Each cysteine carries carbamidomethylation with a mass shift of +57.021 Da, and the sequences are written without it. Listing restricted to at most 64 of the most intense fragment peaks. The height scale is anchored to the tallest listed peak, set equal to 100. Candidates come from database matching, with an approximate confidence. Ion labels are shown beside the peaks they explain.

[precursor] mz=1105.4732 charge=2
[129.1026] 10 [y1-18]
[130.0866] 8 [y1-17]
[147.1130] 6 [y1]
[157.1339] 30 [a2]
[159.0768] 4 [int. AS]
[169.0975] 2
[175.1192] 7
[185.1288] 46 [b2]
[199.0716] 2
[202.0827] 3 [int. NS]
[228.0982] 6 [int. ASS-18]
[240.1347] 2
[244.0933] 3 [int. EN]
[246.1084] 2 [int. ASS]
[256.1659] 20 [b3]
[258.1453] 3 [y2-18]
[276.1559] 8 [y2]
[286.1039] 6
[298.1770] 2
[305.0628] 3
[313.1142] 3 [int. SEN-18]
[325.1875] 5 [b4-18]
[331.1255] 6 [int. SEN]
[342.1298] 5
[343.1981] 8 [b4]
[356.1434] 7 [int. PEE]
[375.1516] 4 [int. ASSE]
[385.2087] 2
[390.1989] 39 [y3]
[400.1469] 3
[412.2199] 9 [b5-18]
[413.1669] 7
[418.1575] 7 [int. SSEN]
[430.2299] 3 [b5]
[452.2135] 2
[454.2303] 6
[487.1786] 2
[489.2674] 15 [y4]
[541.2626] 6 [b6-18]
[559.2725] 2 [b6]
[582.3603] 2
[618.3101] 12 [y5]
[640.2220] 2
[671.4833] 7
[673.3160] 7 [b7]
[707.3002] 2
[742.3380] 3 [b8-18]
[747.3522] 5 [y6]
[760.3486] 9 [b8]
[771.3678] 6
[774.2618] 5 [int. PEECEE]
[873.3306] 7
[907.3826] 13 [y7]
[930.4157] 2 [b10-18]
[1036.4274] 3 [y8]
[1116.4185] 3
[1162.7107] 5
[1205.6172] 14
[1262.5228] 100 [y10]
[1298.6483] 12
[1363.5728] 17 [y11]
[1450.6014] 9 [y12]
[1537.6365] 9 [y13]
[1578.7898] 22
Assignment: ALASSENSSTPEECEEVNEK
Est. probability: 0.99
Modified residues: only the fixed ones | Calculated mass: 2208.9329 Da | Matched intensity: 78% | Backbone bonds with an ion: 17 of 19 | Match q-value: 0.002 | Protein match: Nucleolar protein 56 (Nop56, Q9D6Z1) | Position in protein: 458-477 | Species: Mus musculus | Measured neutral mass: 2208.932 Da | Termini: one end was not made by the enzyme | Order not shown by the fragments: A1-L2, P11-E12

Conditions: Organism: Mus musculus. Digestion: trypsin. Instrument for these spectra: Q Exactive HF. Charge deconvolution was applied to those fragments whose charge was readable.